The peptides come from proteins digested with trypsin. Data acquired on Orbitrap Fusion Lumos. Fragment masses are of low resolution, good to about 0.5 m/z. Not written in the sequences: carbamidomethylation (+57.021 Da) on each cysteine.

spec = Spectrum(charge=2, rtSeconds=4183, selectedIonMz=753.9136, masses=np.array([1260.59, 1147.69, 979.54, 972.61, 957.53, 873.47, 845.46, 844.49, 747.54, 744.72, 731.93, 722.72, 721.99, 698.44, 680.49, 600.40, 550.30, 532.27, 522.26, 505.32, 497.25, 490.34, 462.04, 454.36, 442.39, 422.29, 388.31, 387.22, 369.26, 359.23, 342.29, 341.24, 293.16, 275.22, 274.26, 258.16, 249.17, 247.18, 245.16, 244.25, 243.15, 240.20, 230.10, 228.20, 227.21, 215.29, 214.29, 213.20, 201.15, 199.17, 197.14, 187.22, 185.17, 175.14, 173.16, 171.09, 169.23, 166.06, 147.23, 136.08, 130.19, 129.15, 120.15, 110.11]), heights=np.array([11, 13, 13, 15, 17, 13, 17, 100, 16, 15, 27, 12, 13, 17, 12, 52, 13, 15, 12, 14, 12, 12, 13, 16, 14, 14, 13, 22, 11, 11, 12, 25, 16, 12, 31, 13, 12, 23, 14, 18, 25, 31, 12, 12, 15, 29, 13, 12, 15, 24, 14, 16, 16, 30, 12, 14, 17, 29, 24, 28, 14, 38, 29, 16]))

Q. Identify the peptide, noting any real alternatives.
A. GSIEYIPFPDKLK (very strong, 98%)

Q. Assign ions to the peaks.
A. 120.15: immonium F, 129.15: y1-H2O, 136.08: immonium Y, 147.23: y1, 230.10: a3, 240.20: b3-H2O, 243.15: y2-NH3, 258.16: b3, 359.23: a4, 369.26: b4-H2O, 387.22: b4, 522.26: a5, 532.27: b5-H2O, 550.30: b5, 600.40: y5, 747.54: y6, 844.49: y7, 845.46: y7 isotope, 957.53: y8

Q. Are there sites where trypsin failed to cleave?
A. The enzyme failed to cut after K11, giving a count of 1.

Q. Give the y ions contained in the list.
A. y1, y5, y6, y7 and y8.

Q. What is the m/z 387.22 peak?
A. Ion: b4. m/z: 387.22. Corresponds to the first 4 residues (GSIE), charge 1+.

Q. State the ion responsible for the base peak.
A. m/z 844.49 = y7; the last 7 residues (PFPDKLK), charge 1+.